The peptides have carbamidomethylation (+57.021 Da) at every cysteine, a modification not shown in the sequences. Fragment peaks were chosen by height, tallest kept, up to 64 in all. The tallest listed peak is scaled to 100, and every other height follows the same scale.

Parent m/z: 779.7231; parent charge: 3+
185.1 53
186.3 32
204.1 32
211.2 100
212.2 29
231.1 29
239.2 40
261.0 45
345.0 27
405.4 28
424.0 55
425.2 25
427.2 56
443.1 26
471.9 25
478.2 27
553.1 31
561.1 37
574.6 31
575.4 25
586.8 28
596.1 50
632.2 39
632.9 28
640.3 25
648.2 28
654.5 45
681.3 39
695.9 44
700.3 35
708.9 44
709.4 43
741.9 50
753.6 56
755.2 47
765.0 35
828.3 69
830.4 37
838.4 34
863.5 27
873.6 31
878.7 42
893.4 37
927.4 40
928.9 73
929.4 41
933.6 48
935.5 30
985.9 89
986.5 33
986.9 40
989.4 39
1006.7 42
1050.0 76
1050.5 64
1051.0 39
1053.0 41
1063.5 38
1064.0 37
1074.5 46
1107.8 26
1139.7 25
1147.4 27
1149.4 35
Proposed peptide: [Delta:H(2)C(2)]-IVKDFREYADFVFQEYGGK, probability 0.65
Observed mass: 2336.147 Da
Fragment annotation:
211.2 a2
985.9 y16++
1050.0 y17++
928.9 y15++
828.3 y7
424.0 y4
755.2 b12++
1074.5 y9
261.0 y3
927.4 y8
239.2 b2
681.3 y6
632.2 b10++
893.4 b14++
204.1 y2
553.1 y5
574.6 b9++
586.8 y10-NH3++ or y10-H2O++

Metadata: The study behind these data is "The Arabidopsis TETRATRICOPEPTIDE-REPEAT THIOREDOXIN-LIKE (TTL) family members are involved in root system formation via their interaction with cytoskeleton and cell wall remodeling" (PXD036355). The sample originates from Arabidopsis thaliana. Sample details: material: seedlings (2-week-old); extract: anti-GFP immunoprecipitate. Protein digestion was performed with trypsin. Analysis was carried out on Orbitrap Fusion. Fragments were measured at unit resolution, so match them within 0.5 m/z.